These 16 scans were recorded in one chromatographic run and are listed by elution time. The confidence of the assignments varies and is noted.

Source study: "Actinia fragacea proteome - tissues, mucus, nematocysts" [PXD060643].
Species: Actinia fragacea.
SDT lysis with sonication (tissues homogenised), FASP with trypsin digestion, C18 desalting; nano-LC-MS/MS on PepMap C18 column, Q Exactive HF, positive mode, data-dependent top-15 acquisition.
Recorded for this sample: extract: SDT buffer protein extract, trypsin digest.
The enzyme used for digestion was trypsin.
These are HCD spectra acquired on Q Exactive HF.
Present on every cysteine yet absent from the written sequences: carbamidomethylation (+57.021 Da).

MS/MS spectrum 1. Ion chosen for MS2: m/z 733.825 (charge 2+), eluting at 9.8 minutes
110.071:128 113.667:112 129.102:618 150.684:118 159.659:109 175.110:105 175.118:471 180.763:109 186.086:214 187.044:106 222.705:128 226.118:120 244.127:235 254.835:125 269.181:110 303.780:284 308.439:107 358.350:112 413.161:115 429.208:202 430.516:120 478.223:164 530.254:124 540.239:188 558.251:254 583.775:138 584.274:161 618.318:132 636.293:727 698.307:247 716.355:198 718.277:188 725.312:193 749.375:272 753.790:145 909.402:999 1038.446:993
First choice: ANDKECISASTDR - almost certain
Formula: C56H95N19O25S
Explained intensity: 65%
Cleavages seen: 9 of 12
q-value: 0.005
From protein: Cilia- and flagella-associated protein 52 (LOC116302368, A0A6P8IKM7)
Labelled peaks:
110.071 128 ?
113.667 112 ?
129.102 618 ?
150.684 118 ?
159.659 109 ?
175.110 105 ?
175.118 471 y1
180.763 109 ?
186.086 214 b2
187.044 106 ?
222.705 128 ?
226.118 120 ?
244.127 235 internal DK
254.835 125 ?
269.181 110 ?
303.780 284 ?
308.439 107 ?
358.350 112 ?
413.161 115 ?
429.208 202 b4
430.516 120 ?
478.223 164 y4
530.254 124 a5
540.239 188 b5-H2O
558.251 254 b5
583.775 138 y10(2+)
584.274 161 y10(2+) 13C
618.318 132 ?
636.293 727 y6
698.307 247 y12(2+)
716.355 198 ?
718.277 188 b6
725.312 193 prec-NH3(2+)
749.375 272 y7
753.790 145 ?
909.402 999 y8
1038.446 993 y9

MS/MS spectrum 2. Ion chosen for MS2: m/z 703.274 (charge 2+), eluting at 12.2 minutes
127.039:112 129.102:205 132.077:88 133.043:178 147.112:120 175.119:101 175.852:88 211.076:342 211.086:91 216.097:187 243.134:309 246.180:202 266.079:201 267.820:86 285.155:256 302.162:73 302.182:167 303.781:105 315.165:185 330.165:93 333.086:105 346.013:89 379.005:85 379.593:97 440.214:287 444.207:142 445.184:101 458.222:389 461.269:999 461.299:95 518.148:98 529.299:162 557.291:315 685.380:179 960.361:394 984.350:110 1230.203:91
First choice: no confident match

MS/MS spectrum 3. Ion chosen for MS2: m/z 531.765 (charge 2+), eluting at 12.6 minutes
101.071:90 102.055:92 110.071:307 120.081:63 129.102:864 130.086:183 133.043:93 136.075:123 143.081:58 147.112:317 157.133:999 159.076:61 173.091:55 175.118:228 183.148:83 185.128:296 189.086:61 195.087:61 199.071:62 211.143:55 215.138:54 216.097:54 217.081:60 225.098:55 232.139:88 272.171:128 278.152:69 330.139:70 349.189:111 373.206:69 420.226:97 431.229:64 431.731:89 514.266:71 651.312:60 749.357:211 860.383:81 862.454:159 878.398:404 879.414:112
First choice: AIESNQAAMK - almost certain
Formula: C43H75N13O16S
Explained intensity: 66%
Cleavages seen: 6 of 9
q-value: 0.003
From protein: EIF-2-alpha kinase activator GCN1-like (LOC116287287, A0A6P8H2I4)
Labelled peaks:
101.071 90 imm. Q
102.055 92 imm. E
110.071 307 ?
120.081 63 ?
129.102 864 y1-H2O
130.086 183 y1-NH3
133.043 93 ?
136.075 123 ?
143.081 58 internal AA
147.112 317 y1
157.133 999 a2
159.076 61 ?
173.091 55 ?
175.118 228 ?
183.148 83 ?
185.128 296 b2
189.086 61 internal ES-CO
195.087 61 ?
199.071 62 internal ES-H2O
211.143 55 ?
215.138 54 ?
216.097 54 ?
217.081 60 internal ES
225.098 55 ?
232.139 88 ?
272.171 128 ?
278.152 69 y2
330.139 70 internal SNQ
349.189 111 y3
373.206 69 ?
420.226 97 y4
431.229 64 ?
431.731 89 ?
514.266 71 ?
651.312 60 ?
749.357 211 y7
860.383 81 y8-H2O
862.454 159 ?
878.398 404 y8
879.414 112 ?

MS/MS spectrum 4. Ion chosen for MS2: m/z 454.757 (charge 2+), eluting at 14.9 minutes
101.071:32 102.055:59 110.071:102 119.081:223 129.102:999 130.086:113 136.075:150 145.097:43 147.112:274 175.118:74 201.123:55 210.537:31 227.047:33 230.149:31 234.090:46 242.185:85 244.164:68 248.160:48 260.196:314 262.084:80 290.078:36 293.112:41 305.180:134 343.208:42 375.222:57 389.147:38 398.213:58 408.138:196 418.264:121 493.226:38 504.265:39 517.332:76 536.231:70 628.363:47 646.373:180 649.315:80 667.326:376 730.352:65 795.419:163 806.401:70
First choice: IKYEDIK - highly likely
Formula: C42H69N9O13
Explained intensity: 63%
Cleavages seen: 6 of 6
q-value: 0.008
Labelled peaks:
101.071 32 ?
102.055 59 imm. E
110.071 102 ?
119.081 223 ?
129.102 999 y1-H2O
130.086 113 y1-NH3
136.075 150 imm. Y
145.097 43 ?
147.112 274 y1
175.118 74 ?
201.123 55 ?
210.537 31 ?
227.047 33 ?
230.149 31 ?
234.090 46 ?
242.185 85 b2
244.164 68 ?
248.160 48 ?
260.196 314 y2
262.084 80 ?
290.078 36 ?
293.112 41 ?
305.180 134 ?
343.208 42 ?
375.222 57 y3
389.147 38 ?
398.213 58 y6(2+)
408.138 196 internal YED
418.264 121 ?
493.226 38 ?
504.265 39 y4
517.332 76 ?
536.231 70 internal KYED
628.363 47 ?
646.373 180 ?
649.315 80 b5
667.326 376 y5
730.352 65 ?
795.419 163 y6
806.401 70 ?
Probably mixed in: TCEVLGTK [z=2] - y2 248.160, b2 262.084, y3 305.180, y4 418.264, y5 517.332, y6 646.373, y7 806.401

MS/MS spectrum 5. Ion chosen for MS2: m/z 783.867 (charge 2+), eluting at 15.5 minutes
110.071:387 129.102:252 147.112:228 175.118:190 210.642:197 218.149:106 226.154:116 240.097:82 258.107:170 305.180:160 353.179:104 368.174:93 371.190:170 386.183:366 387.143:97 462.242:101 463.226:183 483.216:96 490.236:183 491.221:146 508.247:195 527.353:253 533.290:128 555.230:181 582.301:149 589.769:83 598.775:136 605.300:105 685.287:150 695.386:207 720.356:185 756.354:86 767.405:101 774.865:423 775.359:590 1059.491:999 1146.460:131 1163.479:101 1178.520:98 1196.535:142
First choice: no confident match

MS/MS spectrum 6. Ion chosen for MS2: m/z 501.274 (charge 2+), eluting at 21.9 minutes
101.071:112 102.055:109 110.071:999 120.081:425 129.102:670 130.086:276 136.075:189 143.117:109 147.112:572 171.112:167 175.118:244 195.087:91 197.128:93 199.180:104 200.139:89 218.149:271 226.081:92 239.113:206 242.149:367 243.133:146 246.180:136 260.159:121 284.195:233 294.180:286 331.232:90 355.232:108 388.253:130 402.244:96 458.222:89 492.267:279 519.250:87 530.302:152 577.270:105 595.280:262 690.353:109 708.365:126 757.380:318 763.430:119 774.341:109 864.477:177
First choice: TLGDAHLFK - more likely than not
Labelled peaks:
101.071 112 ?
102.055 109 ?
110.071 999 imm. H
120.081 425 imm. F
129.102 670 y1-H2O
130.086 276 y1-NH3
136.075 189 ?
143.117 109 internal LG-CO
147.112 572 y1
171.112 167 internal LG
175.118 244 ?
195.087 91 ?
197.128 93 b2-H2O
199.180 104 ?
200.139 89 ?
218.149 271 ?
226.081 92 ?
239.113 206 ?
242.149 367 ?
243.133 146 ?
246.180 136 ?
260.159 121 ?
284.195 233 ?
294.180 286 y2
331.232 90 ?
355.232 108 ?
388.253 130 ?
402.244 96 ?
458.222 89 b5
492.267 279 prec-H2O(2+)
519.250 87 ?
530.302 152 ?
577.270 105 b6-H2O
595.280 262 b6
690.353 109 b7-H2O
708.365 126 b7
757.380 318 ?
763.430 119 ?
774.341 109 ?
864.477 177 ?

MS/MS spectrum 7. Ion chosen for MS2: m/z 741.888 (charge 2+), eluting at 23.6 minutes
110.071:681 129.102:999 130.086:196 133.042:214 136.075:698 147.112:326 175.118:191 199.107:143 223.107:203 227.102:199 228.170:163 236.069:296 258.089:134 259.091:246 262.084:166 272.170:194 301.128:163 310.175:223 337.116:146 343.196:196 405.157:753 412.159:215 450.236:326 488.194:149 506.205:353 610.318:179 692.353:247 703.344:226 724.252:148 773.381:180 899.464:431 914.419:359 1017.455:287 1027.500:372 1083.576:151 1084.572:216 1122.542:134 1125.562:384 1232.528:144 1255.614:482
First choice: VKDILSQTSNSYK - highly likely
Formula: C64H107N17O23
Explained intensity: 37%
Cleavages seen: 7 of 12
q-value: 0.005
From protein: Aminopeptidase (LOC116303662, A0A6P8IQB2)
Labelled peaks:
110.071 681 ?
129.102 999 y1-H2O
130.086 196 y1-NH3
133.042 214 ?
136.075 698 imm. Y
147.112 326 y1
175.118 191 ?
199.107 143 ?
223.107 203 ?
227.102 199 ?
228.170 163 b2
236.069 296 ?
258.089 134 ?
259.091 246 ?
262.084 166 ?
272.170 194 ?
301.128 163 ?
310.175 223 y2
337.116 146 ?
343.196 196 b3
405.157 753 ?
412.159 215 ?
450.236 326 ?
488.194 149 ?
506.205 353 ?
610.318 179 ?
692.353 247 y12(2+)
703.344 226 ?
724.252 148 ?
773.381 180 ?
899.464 431 ?
914.419 359 y8
1017.455 287 ?
1027.500 372 y9
1083.576 151 ?
1084.572 216 ?
1122.542 134 ?
1125.562 384 ?
1232.528 144 ?
1255.614 482 y11

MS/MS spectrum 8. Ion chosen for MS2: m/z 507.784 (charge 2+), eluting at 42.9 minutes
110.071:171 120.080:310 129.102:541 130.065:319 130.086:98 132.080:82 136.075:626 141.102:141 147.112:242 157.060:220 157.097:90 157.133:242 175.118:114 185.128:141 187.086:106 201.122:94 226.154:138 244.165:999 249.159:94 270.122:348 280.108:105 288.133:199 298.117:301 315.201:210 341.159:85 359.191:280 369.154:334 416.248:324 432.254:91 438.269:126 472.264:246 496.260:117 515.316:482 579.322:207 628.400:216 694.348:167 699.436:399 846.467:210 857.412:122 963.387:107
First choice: EWALVTAPK - almost certain
Formula: C48H75N11O13
Explained intensity: 54%
Cleavages seen: 7 of 8
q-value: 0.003
From protein: aldehyde dehydrogenase (NAD(+)) (LOC116299278, A0A6P8I715)
Labelled peaks:
110.071 171 ?
120.080 310 ?
129.102 541 y1-H2O
130.065 319 ?
130.086 98 y1-NH3
132.080 82 ?
136.075 626 ?
141.102 141 ?
147.112 242 y1
157.060 220 ?
157.097 90 ?
157.133 242 internal AL-CO
175.118 114 ?
185.128 141 internal AL
187.086 106 ?
201.122 94 internal VT
226.154 138 y2-H2O
244.165 999 y2
249.159 94 y5-H2O(2+)
270.122 348 ?
280.108 105 ?
288.133 199 a2
298.117 301 b2-H2O
315.201 210 y3
341.159 85 ?
359.191 280 ?
369.154 334 b3-H2O
416.248 324 y4
432.254 91 ?
438.269 126 ?
472.264 246 ?
496.260 117 ?
515.316 482 y5
579.322 207 ?
628.400 216 y6
694.348 167 ?
699.436 399 y7
846.467 210 ?
857.412 122 ?
963.387 107 ?

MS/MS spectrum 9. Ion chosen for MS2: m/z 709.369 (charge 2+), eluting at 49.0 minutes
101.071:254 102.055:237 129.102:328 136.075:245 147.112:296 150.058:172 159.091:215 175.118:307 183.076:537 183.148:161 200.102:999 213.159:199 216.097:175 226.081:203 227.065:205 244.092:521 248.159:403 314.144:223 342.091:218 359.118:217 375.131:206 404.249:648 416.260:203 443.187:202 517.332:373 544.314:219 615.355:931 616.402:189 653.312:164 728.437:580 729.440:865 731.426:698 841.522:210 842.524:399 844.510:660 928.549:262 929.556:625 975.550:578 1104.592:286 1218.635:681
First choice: unknown

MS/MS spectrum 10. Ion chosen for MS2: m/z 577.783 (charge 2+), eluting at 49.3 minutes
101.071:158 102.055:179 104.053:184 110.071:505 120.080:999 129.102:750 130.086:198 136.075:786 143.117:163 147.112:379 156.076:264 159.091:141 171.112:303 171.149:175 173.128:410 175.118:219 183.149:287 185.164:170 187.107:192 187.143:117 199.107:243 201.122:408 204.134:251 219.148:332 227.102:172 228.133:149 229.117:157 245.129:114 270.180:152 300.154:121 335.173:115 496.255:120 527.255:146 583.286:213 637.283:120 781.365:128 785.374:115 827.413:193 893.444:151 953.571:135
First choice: none found

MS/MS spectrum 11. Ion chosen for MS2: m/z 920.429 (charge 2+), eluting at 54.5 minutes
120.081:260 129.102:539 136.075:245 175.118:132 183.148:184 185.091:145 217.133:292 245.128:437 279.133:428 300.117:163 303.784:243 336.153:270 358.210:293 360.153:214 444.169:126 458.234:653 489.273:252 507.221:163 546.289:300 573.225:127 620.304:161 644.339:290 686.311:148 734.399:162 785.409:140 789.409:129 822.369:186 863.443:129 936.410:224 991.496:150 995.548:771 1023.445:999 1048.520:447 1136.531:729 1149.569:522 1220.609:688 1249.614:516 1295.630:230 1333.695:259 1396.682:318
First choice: no reliable match

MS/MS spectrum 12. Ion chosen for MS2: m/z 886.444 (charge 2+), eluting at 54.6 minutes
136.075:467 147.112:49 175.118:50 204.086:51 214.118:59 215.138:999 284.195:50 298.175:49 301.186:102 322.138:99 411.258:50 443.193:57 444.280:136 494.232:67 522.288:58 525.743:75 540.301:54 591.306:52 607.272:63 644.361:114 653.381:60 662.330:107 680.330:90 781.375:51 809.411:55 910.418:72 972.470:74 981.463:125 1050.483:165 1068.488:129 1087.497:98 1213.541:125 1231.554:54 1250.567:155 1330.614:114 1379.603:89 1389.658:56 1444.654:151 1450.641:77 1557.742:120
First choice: no confident match

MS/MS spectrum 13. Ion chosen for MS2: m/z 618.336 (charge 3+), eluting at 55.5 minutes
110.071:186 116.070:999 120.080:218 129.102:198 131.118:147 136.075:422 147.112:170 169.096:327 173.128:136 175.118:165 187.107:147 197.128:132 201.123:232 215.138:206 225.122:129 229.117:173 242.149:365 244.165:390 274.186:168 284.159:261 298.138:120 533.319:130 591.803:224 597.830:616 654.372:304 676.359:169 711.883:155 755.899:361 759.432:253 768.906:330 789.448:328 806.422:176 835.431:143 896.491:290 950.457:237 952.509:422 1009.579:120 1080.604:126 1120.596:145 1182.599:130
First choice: not identified

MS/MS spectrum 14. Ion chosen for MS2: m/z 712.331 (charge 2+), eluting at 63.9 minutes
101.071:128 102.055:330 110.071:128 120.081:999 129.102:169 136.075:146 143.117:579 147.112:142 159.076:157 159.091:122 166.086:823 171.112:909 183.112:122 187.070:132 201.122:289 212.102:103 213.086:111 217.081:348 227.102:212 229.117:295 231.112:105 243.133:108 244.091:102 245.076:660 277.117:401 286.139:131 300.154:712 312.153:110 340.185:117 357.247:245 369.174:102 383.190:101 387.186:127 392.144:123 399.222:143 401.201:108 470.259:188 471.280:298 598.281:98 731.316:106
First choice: unknown

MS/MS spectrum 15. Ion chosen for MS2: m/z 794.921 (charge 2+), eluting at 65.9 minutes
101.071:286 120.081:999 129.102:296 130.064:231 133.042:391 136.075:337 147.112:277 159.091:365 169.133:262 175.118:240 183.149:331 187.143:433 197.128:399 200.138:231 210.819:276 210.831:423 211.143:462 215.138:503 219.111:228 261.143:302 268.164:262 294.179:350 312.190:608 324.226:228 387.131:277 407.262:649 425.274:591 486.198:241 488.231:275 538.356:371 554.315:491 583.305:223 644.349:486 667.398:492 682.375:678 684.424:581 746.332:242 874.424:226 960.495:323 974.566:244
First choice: not identified

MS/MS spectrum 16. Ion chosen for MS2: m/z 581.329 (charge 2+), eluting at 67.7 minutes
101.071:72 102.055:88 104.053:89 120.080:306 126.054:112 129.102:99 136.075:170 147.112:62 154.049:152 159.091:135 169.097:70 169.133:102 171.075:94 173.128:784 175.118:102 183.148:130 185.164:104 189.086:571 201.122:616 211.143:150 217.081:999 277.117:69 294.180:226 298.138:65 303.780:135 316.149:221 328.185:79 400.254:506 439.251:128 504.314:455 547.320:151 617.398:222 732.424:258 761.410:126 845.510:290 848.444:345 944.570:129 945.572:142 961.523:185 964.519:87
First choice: unidentified